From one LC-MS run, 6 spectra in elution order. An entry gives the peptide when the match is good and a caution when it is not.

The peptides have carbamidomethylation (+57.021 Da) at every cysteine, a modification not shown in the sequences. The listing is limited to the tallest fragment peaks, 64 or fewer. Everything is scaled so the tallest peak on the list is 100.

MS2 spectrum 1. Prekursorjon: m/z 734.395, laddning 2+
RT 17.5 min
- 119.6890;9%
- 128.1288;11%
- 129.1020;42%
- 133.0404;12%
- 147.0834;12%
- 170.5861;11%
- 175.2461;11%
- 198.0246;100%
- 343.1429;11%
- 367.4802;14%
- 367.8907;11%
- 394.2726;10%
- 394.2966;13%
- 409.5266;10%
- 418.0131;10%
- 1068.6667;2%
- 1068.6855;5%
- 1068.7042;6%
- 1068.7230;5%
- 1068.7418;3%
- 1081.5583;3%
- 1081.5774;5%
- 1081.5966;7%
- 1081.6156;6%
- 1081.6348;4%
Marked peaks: no ion series assigned
Best match: no confident match

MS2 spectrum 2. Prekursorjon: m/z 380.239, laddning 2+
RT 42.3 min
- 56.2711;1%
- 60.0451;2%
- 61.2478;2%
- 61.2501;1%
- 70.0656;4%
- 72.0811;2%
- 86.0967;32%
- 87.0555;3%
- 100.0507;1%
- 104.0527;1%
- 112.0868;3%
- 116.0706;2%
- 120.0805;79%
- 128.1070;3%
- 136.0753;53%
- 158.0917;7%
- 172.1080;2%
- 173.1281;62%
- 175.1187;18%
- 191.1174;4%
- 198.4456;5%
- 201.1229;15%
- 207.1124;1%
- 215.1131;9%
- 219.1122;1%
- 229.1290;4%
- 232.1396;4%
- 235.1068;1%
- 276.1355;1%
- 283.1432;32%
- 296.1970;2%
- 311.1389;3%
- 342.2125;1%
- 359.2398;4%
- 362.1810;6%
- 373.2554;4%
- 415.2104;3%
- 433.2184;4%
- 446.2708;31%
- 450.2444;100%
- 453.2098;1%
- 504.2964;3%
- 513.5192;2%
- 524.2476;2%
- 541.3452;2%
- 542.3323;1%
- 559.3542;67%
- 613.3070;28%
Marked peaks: 175.1187 y1 +R; 359.2398 y3 +IA; 446.2708 y4 +S; 559.3542 y5 +L; 201.1229 b2 +SI; 158.0917 y1-NH3; 229.1290 y2-NH3; 342.2125 y3-NH3; 541.3452 y5-H2O; 542.3323 y5-NH3; 296.1970 b3-H2O; 60.0451 a1; 173.1281 a2; 86.0967 Imm-L/I; 112.0868 Imm-R-NH3
Best match: SILSIAR
P(correct): 80%
Probably co-isolated: SLHDAIMVVR, charge 3, m/z 380.88; its peaks: 373.2554 y3; 453.2098 b4; 504.2964 y4; 524.2476 b5

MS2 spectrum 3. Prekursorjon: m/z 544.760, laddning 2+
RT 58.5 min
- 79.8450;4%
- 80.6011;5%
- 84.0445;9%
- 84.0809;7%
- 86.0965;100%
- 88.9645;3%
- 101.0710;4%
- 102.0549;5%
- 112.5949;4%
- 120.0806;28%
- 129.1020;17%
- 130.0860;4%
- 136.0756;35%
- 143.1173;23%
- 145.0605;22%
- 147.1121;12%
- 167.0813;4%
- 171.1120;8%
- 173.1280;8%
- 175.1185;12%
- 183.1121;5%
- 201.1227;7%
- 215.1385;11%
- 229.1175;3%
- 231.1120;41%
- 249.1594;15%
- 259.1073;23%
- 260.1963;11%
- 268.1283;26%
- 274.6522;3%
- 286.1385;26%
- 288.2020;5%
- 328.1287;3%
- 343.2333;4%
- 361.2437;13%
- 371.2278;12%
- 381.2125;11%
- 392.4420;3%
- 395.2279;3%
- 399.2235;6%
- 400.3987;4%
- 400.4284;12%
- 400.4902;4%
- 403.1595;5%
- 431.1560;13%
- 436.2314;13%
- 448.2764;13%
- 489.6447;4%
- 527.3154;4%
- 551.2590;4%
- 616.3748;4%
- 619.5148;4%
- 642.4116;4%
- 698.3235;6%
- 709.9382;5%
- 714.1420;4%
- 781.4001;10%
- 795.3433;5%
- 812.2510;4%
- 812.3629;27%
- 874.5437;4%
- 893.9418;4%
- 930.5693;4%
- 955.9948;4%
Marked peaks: 175.1185 y1 +R; 436.2314 y4 +FGG; 551.2590 y5 +D; 698.3235 y6 +F; 812.3629 y7 +N; 795.3433 y7-NH3; 249.1594 a2; 86.0965 Imm-L/I; 120.0806 Imm-F; 136.0756 Imm-Y
Best match: YLNFDFGGR
P(correct): 85%

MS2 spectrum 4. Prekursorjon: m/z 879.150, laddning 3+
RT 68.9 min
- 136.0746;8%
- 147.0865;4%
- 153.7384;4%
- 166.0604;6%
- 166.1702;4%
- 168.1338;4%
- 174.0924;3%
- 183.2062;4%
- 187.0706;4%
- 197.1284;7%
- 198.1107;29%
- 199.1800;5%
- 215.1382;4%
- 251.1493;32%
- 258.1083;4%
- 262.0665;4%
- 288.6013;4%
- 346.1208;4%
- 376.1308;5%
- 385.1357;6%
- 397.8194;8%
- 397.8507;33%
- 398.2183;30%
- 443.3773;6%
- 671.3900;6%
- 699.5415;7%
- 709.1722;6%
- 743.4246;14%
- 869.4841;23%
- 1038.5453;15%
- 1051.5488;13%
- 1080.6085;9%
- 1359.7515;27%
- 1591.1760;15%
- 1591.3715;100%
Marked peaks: no ion series assigned
Best match: unknown

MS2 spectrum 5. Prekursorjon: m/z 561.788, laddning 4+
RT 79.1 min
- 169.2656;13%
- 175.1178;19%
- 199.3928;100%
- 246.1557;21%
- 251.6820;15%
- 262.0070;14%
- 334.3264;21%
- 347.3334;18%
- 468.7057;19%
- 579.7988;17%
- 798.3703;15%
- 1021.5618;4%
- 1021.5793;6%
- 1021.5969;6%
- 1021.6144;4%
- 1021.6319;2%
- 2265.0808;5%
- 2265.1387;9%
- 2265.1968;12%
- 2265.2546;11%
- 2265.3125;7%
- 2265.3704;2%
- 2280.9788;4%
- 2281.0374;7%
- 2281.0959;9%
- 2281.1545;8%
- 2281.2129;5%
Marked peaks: no ion series assigned
Best match: no peptide assigned

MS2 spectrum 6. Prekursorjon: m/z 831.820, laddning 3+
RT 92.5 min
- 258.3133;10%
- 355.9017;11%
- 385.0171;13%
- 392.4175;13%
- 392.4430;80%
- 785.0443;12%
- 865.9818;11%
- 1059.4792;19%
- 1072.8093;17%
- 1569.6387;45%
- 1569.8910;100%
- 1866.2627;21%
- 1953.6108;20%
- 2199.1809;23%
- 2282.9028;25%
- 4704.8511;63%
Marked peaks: no ion series assigned
Best match: no reliable match

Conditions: The sample comes from Schistosoma mansoni. Recorded for this sample: material: esophageal fragment of adult worm; time: adult, 45 days after mouse infection. The sample was digested using trypsin. What were the spectra measured on? Q Exactive HF.